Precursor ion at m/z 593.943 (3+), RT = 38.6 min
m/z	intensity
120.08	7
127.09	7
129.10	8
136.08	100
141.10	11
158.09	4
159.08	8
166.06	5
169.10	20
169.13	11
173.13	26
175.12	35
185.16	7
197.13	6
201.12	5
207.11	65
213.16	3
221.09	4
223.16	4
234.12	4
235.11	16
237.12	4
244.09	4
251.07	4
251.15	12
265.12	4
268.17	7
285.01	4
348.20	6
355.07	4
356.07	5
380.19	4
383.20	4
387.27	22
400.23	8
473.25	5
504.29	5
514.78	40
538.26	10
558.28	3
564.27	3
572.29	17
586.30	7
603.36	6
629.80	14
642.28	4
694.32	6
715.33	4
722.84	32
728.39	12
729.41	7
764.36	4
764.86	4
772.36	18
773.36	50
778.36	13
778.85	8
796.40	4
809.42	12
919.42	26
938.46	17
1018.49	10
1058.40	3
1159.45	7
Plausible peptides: {"AYTGEDDGSRPEDIVR": "99%"}
Modifications: none
Intensity explained: 56%
Cleavages seen: 9 of 15
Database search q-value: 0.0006
From protein: Signal recognition particle subunit SRP68 (PTSG_07235, F2UEG1)
Residues the ladder does not order: A1-Y2, G8-R10, P11-D13, I14-V15
Interpreted peaks: y1 175.12; y3 387.27; y6 728.39; y9^2 514.78; y10^2 572.29; y11^2 629.80; y12^2 694.32; y13^2 722.84; y14^2 773.36; b2 235.11; y1-NH3 158.09; y14-H2O^2 764.36; a2 207.11; internal TG 159.08; internal IV-CO 185.16; internal IV 213.16; internal YT-CO 237.12; internal YT 265.12; internal RPE 383.20; immonium Y 136.08; y14-H2O^2 iso1 764.86
Further peaks fit a co-eluting peptide: APVFGEGEPQR, 2+, precursor 593.80. Ions: b2 169.10; b3 268.17; y3 400.23; y5 586.30; y6 715.33; y7 772.36; y8 919.42; y9 1018.49

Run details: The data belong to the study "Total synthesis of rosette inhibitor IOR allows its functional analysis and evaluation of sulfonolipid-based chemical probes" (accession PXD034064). The sample was digested using trypsin.